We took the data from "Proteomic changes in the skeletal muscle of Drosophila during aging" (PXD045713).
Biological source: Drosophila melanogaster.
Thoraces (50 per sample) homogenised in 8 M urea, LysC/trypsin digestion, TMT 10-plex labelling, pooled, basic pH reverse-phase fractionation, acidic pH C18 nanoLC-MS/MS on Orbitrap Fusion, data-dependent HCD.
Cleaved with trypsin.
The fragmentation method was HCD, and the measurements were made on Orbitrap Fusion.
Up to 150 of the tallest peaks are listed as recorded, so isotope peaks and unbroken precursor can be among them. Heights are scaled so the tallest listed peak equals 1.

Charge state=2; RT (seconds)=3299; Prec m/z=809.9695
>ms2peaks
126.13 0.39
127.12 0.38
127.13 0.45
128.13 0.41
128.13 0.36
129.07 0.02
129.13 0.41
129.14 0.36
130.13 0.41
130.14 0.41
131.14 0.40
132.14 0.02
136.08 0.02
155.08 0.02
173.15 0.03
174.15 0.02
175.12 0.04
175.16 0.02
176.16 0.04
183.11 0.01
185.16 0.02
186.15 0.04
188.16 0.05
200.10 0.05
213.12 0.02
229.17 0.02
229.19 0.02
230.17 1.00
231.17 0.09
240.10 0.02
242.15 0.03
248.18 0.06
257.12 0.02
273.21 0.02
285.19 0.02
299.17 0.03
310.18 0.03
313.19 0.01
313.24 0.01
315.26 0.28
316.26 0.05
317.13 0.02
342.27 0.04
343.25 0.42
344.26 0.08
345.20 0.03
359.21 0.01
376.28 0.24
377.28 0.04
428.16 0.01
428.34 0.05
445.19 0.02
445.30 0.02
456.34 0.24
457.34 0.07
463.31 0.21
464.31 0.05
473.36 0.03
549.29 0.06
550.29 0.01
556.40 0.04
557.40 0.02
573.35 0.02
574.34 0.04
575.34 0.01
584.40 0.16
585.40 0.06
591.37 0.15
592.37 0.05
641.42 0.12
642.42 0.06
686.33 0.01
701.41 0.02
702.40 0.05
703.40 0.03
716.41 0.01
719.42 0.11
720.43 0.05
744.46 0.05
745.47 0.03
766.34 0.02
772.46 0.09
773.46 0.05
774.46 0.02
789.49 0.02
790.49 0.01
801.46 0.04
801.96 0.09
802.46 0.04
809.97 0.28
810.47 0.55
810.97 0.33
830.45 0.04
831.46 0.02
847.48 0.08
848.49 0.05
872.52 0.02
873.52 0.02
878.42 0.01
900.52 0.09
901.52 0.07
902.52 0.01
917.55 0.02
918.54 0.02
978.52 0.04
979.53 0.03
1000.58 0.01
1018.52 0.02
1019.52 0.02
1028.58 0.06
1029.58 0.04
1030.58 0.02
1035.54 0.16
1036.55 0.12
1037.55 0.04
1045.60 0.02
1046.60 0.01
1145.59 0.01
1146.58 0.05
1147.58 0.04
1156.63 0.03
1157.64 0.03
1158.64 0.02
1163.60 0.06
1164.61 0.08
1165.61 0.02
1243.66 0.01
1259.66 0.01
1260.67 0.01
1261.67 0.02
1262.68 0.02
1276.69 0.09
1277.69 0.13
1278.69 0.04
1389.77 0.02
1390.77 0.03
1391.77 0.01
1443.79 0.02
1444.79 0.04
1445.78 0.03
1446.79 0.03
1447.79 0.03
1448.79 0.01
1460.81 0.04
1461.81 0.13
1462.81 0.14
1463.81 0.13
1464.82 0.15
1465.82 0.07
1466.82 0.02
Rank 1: [+229.1629]-ILQGMQQQSK[+229.1629]
Reliability: 99%
Competing matches: none close
Intensity explained: 78%
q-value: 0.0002
Species: Drosophila melanogaster
Precursor neutral mass: 1617.924 Da
Peak identities:
m/z 376.28: y1
m/z 463.31: y2
m/z 591.37: y3
m/z 719.42: y4
m/z 847.48: y5
m/z 978.52: y6
m/z 1035.54: y7
m/z 1163.60: y8
m/z 1276.69: y9
m/z 343.25: b1
m/z 456.34: b2
m/z 584.40: b3
m/z 641.42: b4
m/z 772.46: b5
m/z 900.52: b6
m/z 1028.58: b7
m/z 1156.63: b8
m/z 1243.66: b9
m/z 445.30: y2-H2O
m/z 573.35: y3-H2O
m/z 574.34: y3-NH3
m/z 701.41: y4-H2O
m/z 702.40: y4-NH3
m/z 830.45: y5-NH3
m/z 1018.52: y7-NH3
m/z 1145.59: y8-H2O
m/z 1146.58: y8-NH3
m/z 1259.66: y9-NH3
m/z 315.26: a1
m/z 428.34: a2
m/z 556.40: a3
m/z 744.46: a5
m/z 872.52: a6
m/z 1000.58: a7
m/z 801.46: precursor-NH3²⁺
m/z 809.97: precursor²⁺
m/z 242.15: int(LQ)
m/z 257.12: int(QQ)
m/z 299.17: int(LQG)
m/z 317.13: int(QGM)
m/z 445.19: int(QGMQ)
m/z 230.17: whole tag
m/z 126.13: tag reporter
m/z 127.12: tag reporter
m/z 127.13: tag reporter
m/z 128.13: tag reporter
m/z 128.13: tag reporter
m/z 129.13: tag reporter
m/z 129.14: tag reporter
m/z 130.13: tag reporter
m/z 130.14: tag reporter
m/z 131.14: tag reporter
m/z 132.14: tag reporter M+1
m/z 231.17: whole tag M+1
m/z 316.26: a1 M+1
m/z 344.26: b1 M+1
m/z 377.28: y1 M+1
m/z 457.34: b2 M+1
m/z 464.31: y2 M+1
m/z 557.40: a3 M+1
m/z 575.34: y3-NH3 M+1
m/z 585.40: b3 M+1
m/z 592.37: y3 M+1
m/z 642.42: b4 M+1
m/z 703.40: y4-NH3 M+1
m/z 720.43: y4 M+1
m/z 745.47: a5 M+1
m/z 773.46: b5 M+1
m/z 774.46: b5 M+2
m/z 831.46: y5-NH3 M+1
m/z 848.49: y5 M+1
m/z 873.52: a6 M+1
m/z 901.52: b6 M+1
m/z 902.52: b6 M+2
m/z 979.53: y6 M+1
m/z 1019.52: y7-NH3 M+1
m/z 1029.58: b7 M+1
m/z 1030.58: b7 M+2
m/z 1036.55: y7 M+1
m/z 1037.55: y7 M+2
m/z 1147.58: y8-NH3 M+1
m/z 1157.64: b8 M+1
m/z 1158.64: b8 M+2
m/z 1164.61: y8 M+1
m/z 1165.61: y8 M+2
m/z 1260.67: y9-NH3 M+1
m/z 1277.69: y9 M+1
m/z 1278.69: y9 M+2